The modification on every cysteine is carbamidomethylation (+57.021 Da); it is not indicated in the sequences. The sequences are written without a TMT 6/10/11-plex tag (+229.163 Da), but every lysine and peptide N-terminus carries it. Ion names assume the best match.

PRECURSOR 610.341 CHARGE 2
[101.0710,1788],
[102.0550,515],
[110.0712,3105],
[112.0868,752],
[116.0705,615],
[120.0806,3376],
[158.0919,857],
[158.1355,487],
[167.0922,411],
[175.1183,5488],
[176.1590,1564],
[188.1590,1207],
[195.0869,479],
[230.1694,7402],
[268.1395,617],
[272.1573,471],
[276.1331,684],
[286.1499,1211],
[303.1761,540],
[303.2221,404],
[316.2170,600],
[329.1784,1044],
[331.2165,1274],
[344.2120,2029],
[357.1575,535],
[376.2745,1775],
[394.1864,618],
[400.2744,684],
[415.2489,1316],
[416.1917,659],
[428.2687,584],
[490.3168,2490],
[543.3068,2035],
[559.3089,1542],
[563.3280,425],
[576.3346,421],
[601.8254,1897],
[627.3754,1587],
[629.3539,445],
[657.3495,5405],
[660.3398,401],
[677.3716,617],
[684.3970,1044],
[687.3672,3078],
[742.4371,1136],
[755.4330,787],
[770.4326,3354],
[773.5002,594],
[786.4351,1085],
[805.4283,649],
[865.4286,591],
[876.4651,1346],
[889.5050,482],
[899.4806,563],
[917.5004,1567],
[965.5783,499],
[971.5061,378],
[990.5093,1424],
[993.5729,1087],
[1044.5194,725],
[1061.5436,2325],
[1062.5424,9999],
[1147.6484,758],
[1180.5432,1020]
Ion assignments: 175.1183 is y1 +R, 303.1761 is y2 +Q, 563.3280 is y4 +LF, 677.3716 is y5 +N, 805.4283 is y6 +Q, 876.4651 is y7 +A, 344.2120 is b1 +N, 415.2489 is b2 +A, 543.3068 is b3 +Q, 657.3495 is b4 +N, 770.4326 is b5 +L, 917.5004 is b6 +F, 158.0919 is y1-NH3, 286.1499 is y2-NH3, 660.3398 is y5-NH3, 316.2170 is a1, 629.3539 is a4, 742.4371 is a5, 889.5050 is a6, 601.8254 is precursor-NH3++, 101.0710 is Q immonium, 112.0868 is R-NH3 immonium, 120.0806 is F immonium, 230.1694 is intact tag
Peptide matches:
- NAQNLFQR [0.99]
Formula: C50[13C]4H87N16[15N]O15
Theoretical neutral mass: 1218.6672 Da
Bond coverage: 7 of 7
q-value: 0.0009
Protein match: VWFA domain-containing protein (NEMVEDRAFT_v1g242423, A7S2L7)
Residues: 299-306
Species: Nematostella vectensis
Measured neutral mass: 1218.667 Da

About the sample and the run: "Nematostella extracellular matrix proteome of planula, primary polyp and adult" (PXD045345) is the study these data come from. Species of origin: Nematostella vectensis. Recorded for this sample: material: decellularized mesoglea (extracellular matrix). The digesting enzyme was trypsin. Acquisition instrument: Q Exactive.